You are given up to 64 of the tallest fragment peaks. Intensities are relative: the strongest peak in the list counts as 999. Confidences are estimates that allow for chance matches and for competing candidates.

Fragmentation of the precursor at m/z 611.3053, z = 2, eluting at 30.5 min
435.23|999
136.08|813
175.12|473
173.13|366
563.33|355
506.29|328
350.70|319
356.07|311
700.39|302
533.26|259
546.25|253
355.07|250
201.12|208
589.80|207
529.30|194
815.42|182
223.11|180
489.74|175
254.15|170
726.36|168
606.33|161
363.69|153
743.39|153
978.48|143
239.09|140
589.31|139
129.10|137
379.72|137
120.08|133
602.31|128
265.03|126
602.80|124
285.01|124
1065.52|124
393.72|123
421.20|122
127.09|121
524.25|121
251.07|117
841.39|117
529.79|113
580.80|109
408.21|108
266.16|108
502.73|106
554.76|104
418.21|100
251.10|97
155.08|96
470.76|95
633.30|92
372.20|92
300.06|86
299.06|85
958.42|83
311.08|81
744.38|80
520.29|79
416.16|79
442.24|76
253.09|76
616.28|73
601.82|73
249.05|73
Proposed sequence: not identified

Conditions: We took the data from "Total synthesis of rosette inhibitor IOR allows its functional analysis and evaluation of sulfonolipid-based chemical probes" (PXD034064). Protein digestion was performed with trypsin.